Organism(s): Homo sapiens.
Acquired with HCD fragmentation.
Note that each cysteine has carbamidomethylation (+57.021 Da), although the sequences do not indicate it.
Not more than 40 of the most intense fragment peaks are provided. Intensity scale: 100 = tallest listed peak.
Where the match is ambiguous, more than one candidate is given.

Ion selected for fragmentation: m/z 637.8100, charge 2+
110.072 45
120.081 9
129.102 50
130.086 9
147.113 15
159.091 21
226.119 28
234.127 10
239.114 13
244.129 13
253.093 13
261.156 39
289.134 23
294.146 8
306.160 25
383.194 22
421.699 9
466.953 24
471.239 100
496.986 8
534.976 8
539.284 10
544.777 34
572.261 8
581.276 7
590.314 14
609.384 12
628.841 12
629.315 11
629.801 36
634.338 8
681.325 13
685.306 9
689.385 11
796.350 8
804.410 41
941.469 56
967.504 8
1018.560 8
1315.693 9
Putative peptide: WFHDVTVENK
P(correct): 99%
PTMs: none; Formula: C59H83N15O17; Protein: Gamma-aminobutyric acid receptor subunit delta (GABRD, O14764); Position in protein: 133-142; Taxon: Homo sapiens; Observed mass: 1273.605 Da
Ion assignments:
110.072 45 immonium H
120.081 9 immonium F
129.102 50 y1-H2O
130.086 9 y1-NH3
147.113 15 y1
159.091 21 immonium W
226.119 28 ?
234.127 10 ?
239.114 13 ?
244.129 13 y2-NH3
253.093 13 HD internal
261.156 39 y2
289.134 23 ?
294.146 8 ?
306.160 25 a2
383.194 22 ?
421.699 9 ?
466.953 24 ?
471.239 100 y8++
496.986 8 ?
534.976 8 ?
539.284 10 ?
544.777 34 y9++
572.261 8 ?
581.276 7 ?
590.314 14 y5
609.384 12 ?
628.841 12 ?
629.315 11 ?
629.801 36 ?
634.338 8 ?
681.325 13 ?
685.306 9 b5
689.385 11 y6
796.350 8 ?
804.410 41 y7
941.469 56 y8
967.504 8 ?
1018.560 8 ?
1315.693 9 ?